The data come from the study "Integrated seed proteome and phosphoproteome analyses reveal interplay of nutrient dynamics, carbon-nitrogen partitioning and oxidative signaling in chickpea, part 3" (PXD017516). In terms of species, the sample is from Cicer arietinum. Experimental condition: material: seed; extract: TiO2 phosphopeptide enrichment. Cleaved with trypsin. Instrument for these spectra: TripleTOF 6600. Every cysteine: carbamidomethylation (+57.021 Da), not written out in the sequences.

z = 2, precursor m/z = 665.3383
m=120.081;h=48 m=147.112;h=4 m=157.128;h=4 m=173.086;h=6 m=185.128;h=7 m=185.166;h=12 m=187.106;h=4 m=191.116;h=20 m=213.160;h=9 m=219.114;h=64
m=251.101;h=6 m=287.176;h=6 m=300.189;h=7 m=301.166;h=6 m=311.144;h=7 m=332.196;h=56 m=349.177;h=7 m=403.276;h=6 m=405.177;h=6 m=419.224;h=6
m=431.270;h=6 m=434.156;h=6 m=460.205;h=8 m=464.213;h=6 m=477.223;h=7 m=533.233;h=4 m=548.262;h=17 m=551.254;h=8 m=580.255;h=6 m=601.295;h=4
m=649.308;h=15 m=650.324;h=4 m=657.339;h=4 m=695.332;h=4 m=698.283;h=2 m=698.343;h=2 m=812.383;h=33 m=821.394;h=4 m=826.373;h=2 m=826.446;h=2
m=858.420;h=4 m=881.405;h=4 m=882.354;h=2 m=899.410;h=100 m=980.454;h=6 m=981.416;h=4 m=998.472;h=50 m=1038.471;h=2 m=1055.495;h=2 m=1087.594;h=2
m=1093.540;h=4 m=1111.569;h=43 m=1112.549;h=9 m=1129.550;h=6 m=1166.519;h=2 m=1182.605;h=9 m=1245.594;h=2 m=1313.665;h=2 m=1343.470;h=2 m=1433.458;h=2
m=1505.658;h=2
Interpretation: FALVSYTAQSDK 0.99
Mass error: +0.6 ppm
Bonds covered: 10 of 11
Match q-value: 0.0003
From protein: Valine--tRNA ligase, mitochondrial (LOC101512189, A0A3Q7X5N2)
Protein positions: 708-719
Protein's organism: Cicer arietinum
Peaks accounted for: y1 +K at 147.112, y3 +SD at 349.177, y4 +Q at 477.223, y5 +A at 548.262, y6 +T at 649.308, y7 +Y at 812.383, y8 +S at 899.410, y9 +V at 998.472, y10 +L at 1111.569, y11 +A at 1182.605, b2 +FA at 219.114, b3 +L at 332.196, b4 +V at 431.270, y4-17 at 460.205, y8-18 at 881.405, y9-18 at 980.454, y10-18 at 1093.540, b11-17 at 1166.519, a2 at 191.116, int. AL at 185.128, int. LV-28 at 185.166, int. VS at 187.106, int. LV at 213.160, int. SY at 251.101, int. LVS at 300.189, int. YTAQ at 464.213, imm F at 120.081